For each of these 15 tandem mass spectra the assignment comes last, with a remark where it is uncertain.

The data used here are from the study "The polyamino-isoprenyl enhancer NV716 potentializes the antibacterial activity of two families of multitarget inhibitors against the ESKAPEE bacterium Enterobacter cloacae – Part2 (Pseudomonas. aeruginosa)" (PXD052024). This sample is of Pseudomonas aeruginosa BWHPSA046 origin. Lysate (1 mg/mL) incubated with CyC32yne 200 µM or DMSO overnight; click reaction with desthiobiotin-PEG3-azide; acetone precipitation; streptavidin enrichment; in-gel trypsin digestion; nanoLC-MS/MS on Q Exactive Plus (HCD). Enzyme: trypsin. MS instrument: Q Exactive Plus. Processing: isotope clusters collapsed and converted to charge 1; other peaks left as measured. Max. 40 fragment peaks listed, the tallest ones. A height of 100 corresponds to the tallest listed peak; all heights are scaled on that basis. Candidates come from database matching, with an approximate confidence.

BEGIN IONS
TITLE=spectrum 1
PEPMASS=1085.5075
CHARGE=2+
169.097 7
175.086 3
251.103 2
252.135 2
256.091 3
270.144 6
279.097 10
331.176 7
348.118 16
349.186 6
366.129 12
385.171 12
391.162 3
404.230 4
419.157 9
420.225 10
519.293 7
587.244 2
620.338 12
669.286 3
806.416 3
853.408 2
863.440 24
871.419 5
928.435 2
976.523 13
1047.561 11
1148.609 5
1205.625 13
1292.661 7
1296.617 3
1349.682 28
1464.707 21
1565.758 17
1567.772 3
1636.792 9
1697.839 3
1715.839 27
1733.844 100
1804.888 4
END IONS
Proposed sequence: no confident match

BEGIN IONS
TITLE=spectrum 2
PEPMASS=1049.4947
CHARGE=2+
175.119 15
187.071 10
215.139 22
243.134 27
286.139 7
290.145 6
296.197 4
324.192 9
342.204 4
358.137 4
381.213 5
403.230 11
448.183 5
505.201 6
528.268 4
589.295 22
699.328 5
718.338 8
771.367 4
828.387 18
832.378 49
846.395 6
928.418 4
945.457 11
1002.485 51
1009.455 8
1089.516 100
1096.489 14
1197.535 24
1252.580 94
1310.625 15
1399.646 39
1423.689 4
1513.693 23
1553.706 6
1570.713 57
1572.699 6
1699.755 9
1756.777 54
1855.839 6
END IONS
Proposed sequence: ELVGEGNFYSGINEGELDR, 0.99
Calculated mass: 2096.9651 Da | Error: +4.7 ppm | Bonds covered: 16 of 18 | Protein: NADH-quinone oxidoreductase subunit G (nuoG, Q9I0J6) | Order not shown by the fragments: E1-L2, G15-E16
Marked peaks: y1 at 175.119, internal-GE at 187.071, a2 at 215.139, b2 at 243.134, internal-VGE at 286.139, y2 at 290.145, b3-H2O at 324.192, b3 at 342.204, internal-GEGN at 358.137, b4-H2O at 381.213, y3 at 403.230, internal-EGNF at 448.183, b5 at 528.268, y5 at 589.295, b7 at 699.328, y6 at 718.338, b8-H2O at 828.387, y7 at 832.378, b8 at 846.395, y17²⁺ at 928.418, y8 at 945.457, y9 at 1002.485, b9 at 1009.455, y10 at 1089.516, b10 at 1096.489, y11 at 1252.580, y12 at 1399.646, y13 at 1513.693, y14 at 1570.713, y15 at 1699.755, y16 at 1756.777, y17 at 1855.839

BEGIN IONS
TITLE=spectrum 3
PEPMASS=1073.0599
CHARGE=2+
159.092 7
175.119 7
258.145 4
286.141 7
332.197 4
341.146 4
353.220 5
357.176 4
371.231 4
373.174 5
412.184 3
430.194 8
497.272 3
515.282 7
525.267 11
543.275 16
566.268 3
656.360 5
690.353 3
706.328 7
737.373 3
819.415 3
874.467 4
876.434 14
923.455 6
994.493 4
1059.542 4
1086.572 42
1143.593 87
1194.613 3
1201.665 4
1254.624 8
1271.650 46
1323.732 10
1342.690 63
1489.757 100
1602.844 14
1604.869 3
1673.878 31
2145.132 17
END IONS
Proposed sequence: IGDSVAIFAQGPIGLC[Carbamidomethyl]ATAGAR, 0.99
Calculated mass: 2144.1048 Da | Error: +0.2 ppm | Bonds covered: 13 of 21 | Order not shown by the fragments: I1-D3, P12-I13, C16-A21
Marked peaks: y1 at 175.119, a3 at 258.145, b3 at 286.141, internal-AIF at 332.197, internal-SVAI at 371.231, b4 at 373.174, a6 at 515.282, b6-H2O at 525.267, b6 at 543.275, b7 at 656.360, y7 at 706.328, y8 at 819.415, b9 at 874.467, y9 at 876.434, b11 at 1059.542, y11 at 1086.572, y12 at 1143.593, y13-NH3 at 1254.624, y13 at 1271.650, y14 at 1342.690, y15 at 1489.757, y16 at 1602.844, y17 at 1673.878

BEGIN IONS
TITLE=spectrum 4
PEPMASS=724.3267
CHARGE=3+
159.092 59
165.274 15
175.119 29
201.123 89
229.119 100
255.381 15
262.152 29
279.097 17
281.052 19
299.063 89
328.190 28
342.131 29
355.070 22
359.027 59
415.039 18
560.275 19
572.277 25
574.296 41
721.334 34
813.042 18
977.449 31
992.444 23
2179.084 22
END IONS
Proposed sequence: VEVVTPEDYM[Oxidation]GDVM[Oxidation]GDLNR, 0.90
Calculated mass: 2169.9558 Da | Error: +1.1 ppm | Bonds covered: 6 of 18 | Order not shown by the fragments: V1-E2, V4-M10, G11-V13, G15-N18
Marked peaks: y1 at 175.119, a2 at 201.123, b2 at 229.119, internal-DY at 279.097, b3 at 328.190, internal-PED at 342.131, y5 at 574.296, y6 at 721.334, y9 at 992.444

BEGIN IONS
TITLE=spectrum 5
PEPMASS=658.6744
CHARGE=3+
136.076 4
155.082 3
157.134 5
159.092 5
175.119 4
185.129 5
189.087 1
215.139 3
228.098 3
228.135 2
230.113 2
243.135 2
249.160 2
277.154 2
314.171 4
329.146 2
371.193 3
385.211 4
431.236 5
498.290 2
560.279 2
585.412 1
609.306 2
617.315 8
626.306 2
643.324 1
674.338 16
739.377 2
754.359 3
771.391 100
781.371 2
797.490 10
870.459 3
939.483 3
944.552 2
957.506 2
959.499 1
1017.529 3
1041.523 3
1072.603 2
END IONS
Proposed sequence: ALEAITQTEFVPGWGQAR, 0.99
Calculated mass: 1973.0007 Da | Error: +0.4 ppm | Bonds covered: 11 of 17 | Protein: Isoleucine--tRNA ligase (ileS, Q9HVM4) | Order not shown by the fragments: A1-L2, T6-E9, G15-A17
Marked peaks: internal-PG at 155.082, a2 at 157.134, imm W at 159.092, y1 at 175.119, b2 at 185.129, internal-IT at 215.139, internal-TQ at 230.113, internal-LE at 243.135, b3 at 314.171, b4 at 385.211, y4 at 431.236, b5 at 498.290, y5 at 617.315, y6 at 674.338, y7-NH3 at 754.359, y7 at 771.391, y8 at 870.459, b9-H2O at 939.483, y9 at 1017.529

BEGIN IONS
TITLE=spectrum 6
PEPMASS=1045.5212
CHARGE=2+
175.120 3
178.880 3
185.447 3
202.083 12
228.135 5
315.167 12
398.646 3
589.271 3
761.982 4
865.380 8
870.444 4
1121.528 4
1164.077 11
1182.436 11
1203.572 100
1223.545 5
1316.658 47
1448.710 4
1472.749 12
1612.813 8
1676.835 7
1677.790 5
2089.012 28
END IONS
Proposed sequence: SNLVGM[Oxidation]GVLPLQFENGQDR, 0.99
Calculated mass: 2089.0262 Da | Error: +0.8 ppm | Bonds covered: 8 of 18 | Protein: Aconitate hydratase A (acnA, Q9I3F5) | Order not shown by the fragments: S1-N2, V4-M6, G7-V8, P10-Q12, F13-E14, N15-D18
Marked peaks: y1 at 175.120, b2 at 202.083, internal-NL at 228.135, b3 at 315.167, y5 at 589.271, y7 at 865.380, b9-NH3 at 870.444, y10 at 1203.572, y11 at 1316.658, y13 at 1472.749, y15-CH4SO at 1612.813

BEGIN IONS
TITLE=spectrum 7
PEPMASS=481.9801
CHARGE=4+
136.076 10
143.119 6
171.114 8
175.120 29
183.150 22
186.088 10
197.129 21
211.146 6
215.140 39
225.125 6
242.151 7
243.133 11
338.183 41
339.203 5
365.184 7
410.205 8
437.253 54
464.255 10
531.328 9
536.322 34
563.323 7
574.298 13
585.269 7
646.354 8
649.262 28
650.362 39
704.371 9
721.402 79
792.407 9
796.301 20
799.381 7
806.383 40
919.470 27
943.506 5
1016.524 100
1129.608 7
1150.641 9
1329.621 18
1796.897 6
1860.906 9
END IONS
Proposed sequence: M[Oxidation]RTEDM[Oxidation]LPIC[Carbamidomethyl]DKLDR, 0.99
Calculated mass: 1923.8853 Da | Error: +3.1 ppm | Bonds covered: 8 of 14 | Order not shown by the fragments: M1-D5, K12-D14
Marked peaks: y1 at 175.120, y4 at 531.328, b5-CH4SO at 585.269, y5 at 646.354, b5 at 649.262, b6 at 796.301, y6 at 806.383, y7 at 919.470, y8 at 1016.524, y9 at 1129.608

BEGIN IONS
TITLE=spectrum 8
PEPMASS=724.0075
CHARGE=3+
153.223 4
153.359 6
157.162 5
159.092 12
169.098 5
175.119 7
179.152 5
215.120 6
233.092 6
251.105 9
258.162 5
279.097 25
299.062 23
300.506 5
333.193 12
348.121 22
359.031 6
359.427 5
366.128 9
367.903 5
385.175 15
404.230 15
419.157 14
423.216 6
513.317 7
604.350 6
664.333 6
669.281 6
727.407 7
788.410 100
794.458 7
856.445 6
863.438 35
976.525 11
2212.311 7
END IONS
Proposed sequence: no peptide assigned

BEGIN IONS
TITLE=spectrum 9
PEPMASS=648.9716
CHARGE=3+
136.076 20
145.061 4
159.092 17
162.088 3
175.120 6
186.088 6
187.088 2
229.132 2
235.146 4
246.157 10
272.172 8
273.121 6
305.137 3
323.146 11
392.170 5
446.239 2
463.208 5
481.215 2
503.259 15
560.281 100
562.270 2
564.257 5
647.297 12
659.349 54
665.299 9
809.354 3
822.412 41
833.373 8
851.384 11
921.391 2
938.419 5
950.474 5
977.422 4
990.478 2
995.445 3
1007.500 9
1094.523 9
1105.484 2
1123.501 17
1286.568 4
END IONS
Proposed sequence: unknown

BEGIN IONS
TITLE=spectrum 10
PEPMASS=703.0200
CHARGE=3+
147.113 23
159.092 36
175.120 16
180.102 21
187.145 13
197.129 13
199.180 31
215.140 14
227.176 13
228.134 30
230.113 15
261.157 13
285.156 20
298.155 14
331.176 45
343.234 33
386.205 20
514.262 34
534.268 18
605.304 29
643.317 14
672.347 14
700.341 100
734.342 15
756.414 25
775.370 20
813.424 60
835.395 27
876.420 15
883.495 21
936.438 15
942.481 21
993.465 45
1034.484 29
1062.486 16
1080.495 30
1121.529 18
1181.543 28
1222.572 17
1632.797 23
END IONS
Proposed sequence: not identified

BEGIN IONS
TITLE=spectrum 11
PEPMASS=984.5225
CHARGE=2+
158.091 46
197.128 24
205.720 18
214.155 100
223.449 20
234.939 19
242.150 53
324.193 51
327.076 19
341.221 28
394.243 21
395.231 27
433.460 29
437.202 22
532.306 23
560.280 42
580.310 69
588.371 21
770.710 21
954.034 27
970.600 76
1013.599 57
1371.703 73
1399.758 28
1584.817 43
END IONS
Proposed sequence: LQAALAQQAEEGAARERR, 0.60
Marked peaks: y1-NH3 at 158.091, a2 at 214.155, b2 at 242.150, y14 at 1584.817

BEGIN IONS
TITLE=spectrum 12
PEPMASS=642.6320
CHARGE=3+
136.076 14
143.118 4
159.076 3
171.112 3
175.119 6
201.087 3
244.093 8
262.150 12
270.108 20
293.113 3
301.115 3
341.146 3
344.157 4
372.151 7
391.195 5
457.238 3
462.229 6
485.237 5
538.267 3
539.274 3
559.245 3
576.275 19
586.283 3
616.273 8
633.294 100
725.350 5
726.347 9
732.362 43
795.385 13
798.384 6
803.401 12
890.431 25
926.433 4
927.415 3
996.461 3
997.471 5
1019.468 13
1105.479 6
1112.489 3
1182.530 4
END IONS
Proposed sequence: unknown

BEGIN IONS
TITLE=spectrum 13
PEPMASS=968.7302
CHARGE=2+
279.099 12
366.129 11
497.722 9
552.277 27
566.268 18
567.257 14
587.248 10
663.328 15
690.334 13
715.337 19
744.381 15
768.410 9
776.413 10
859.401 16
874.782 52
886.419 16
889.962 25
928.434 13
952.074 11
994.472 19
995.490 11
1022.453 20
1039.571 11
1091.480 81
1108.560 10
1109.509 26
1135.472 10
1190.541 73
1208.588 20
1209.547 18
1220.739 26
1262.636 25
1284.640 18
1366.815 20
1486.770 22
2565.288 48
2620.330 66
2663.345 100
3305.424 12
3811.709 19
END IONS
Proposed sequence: no peptide assigned

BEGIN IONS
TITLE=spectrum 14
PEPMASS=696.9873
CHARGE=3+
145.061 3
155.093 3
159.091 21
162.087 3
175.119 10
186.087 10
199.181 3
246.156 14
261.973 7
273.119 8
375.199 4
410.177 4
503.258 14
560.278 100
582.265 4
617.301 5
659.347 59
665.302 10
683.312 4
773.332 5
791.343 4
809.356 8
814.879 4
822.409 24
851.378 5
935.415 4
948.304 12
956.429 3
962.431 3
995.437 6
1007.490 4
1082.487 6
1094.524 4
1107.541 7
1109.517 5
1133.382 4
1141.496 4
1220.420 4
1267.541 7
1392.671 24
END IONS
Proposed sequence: no confident match

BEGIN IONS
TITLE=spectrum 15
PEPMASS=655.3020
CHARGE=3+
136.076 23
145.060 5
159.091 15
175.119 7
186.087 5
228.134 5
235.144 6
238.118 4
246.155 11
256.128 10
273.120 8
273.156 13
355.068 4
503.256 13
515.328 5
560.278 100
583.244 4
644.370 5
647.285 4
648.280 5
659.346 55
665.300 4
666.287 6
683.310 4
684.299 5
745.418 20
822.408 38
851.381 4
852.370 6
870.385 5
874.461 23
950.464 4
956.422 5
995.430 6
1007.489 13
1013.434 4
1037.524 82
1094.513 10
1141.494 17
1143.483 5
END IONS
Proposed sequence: no confident match